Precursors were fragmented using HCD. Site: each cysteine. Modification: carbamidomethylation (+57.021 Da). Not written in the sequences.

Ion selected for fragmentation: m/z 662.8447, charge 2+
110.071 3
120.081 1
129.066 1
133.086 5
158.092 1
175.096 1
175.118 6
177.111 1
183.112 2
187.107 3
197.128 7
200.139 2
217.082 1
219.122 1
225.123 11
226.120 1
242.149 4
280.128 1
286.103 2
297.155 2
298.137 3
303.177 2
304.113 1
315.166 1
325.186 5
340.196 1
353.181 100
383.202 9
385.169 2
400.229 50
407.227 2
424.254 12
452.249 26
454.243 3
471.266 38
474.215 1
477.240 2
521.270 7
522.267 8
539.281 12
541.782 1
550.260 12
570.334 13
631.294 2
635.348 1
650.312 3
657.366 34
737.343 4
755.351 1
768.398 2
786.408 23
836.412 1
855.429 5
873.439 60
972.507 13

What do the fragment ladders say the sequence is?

For precursor m/z 662.8447 and charge 2+: neutral mass 1323.675 Da.

y ions, from the C-terminus, starting at water plus a proton (19.018):
y1 175.118: +156.100 = R
y(n) 303.177: +128.059 = a mass that would fit Q, or A + G
y(n) 400.229: +97.052 = P
y(n) 471.266: +71.037 = A
y(n) 570.334: +99.068 = V
y(n) 657.366: +87.032 = S
y(n) 786.408: +129.042 = E
y(n) 873.439: +87.031 = S
y(n) 972.507: +99.068 = V
End of the y ladder to MH+: 352.18 = an unassigned stretch

b series | from N-terminus | start H+ (1.007):
b(n) 225.123: +224.116 = an unassigned stretch
b(n) 353.181: +128.058 = Q
b(n) 452.249: +99.068 = V
b(n) 539.281: +87.032 = S
b(n) 755.351: +216.070 = a mass that would fit D + T, or E + S

From these steps alone: <224.116>QVSESVAP<128.059>R.

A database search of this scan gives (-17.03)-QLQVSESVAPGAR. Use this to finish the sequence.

Gap 224.116 -> (-17.03)-QL (224.116)
Gap 128.059 -> GA (128.059)
Peptide mass: 1323.678 Da (calculated).

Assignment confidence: high, 99%
Labelled peaks: y1 (175.118); y3 (303.177); y4 (400.229); y5 (471.266); y6 (570.334); y7 (657.366); y8 (786.408); y9 (873.439); y10 (972.507); b2 (225.123); b3 (353.181); b4 (452.249); b5 (539.281); b7 (755.351); y1-17 (158.092); y4-17 (383.202); y5-17 (454.243); y8-18 (768.398); y9-18 (855.429); y11-18^2+ (541.782); b5-18 (521.270); b6-18 (650.312); b7-18 (737.343); b8-18 (836.412); a2 (197.128); a3 (325.186); a4 (424.254); GA internal (129.066); VS internal (187.107); SE internal (217.082); APG internal (226.120); LQ internal (242.149); SES-18 internal (286.103); APGA internal (297.155); SES internal (304.113); QVS internal (315.166)